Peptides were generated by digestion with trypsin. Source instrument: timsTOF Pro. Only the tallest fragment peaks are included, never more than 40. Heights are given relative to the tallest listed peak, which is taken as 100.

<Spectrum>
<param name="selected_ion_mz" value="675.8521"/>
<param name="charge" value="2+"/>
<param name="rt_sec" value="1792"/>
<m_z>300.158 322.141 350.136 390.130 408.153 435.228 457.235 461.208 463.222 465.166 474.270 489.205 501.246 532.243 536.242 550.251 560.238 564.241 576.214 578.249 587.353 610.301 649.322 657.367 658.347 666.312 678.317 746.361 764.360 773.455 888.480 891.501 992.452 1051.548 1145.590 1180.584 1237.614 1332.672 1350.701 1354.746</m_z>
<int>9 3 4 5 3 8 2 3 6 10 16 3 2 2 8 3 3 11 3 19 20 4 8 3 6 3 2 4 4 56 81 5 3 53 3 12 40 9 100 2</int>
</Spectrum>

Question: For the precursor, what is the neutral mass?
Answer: Taking the proton mass 1.00728 off the m/z and then multiplying by 2 gives 1349.690 Da.

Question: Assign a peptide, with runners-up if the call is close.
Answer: IGEYDVSIDIAR (secure, 99%)

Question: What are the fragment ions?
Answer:
m/z 300.158: b3
m/z 350.136: GEY internal
m/z 435.228: a4
m/z 463.222: b4
m/z 465.166: GEYD internal
m/z 474.270: y4
m/z 550.251: a5
m/z 560.238: b5-H2O
m/z 578.249: b5
m/z 587.353: y5
m/z 610.301: y11-H2O++
m/z 657.367: y6-NH3
m/z 764.360: b7
m/z 773.455: y7
m/z 888.480: y8
m/z 992.452: b9
m/z 1051.548: y9
m/z 1180.584: y10
m/z 1237.614: y11
m/z 1350.701: precursor

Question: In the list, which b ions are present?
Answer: b3, b4, b5, b7 and b9.